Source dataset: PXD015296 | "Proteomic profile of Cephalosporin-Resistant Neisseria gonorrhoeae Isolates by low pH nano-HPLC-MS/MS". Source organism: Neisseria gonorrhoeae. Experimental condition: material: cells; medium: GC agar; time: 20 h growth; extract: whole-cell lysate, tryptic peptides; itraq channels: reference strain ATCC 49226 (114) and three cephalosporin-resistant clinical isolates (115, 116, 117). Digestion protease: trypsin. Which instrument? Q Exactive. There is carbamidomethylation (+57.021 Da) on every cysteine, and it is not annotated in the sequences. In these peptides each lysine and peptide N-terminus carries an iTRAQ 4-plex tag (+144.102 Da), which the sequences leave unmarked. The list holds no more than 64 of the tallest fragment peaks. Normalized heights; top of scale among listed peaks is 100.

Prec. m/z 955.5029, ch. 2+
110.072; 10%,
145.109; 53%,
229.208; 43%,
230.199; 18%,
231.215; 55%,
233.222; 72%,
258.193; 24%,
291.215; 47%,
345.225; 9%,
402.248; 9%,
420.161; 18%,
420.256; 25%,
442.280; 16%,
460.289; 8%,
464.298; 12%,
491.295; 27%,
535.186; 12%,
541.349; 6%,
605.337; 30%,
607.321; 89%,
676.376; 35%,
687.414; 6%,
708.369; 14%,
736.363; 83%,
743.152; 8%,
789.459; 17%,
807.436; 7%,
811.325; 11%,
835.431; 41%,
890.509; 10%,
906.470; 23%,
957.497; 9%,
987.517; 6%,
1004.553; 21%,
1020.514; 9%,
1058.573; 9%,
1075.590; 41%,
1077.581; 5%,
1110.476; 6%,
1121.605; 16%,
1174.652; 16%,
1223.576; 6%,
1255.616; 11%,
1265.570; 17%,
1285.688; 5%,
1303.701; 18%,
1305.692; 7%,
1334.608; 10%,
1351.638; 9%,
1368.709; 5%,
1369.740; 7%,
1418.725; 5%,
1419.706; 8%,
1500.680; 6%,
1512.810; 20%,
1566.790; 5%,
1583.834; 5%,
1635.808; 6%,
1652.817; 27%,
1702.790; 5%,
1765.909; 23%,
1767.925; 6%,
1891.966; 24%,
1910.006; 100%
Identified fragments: y1 (291.215), y2 (420.256), y3 (491.295), y4 (605.337), y5 (676.376), y6 (789.459), y7 (890.509), y8 (1004.553), y9 (1075.590), y10 (1174.652), y11 (1303.701), y12 (1418.725), y14 (1652.817), b1 (258.193), b2 (345.225), b4 (607.321), b5 (736.363), b6 (835.431), b7 (906.470), b8 (1020.514), b11 (1305.692), y2-H2O (402.248), y8-NH3 (987.517), y11-H2O (1285.688), y14-NH3 (1635.808), a1 (230.199), a3 (464.298), a5 (708.369), a6 (807.436), parent (1910.006), whole tag (145.109)
Match: ISFDEVANTLANAEK [90%]
Calculated monoisotopic mass: 1909.0036 Da
Mass error: -6.5 ppm
Intensity explained: 64%
Bond coverage: 14 of 14
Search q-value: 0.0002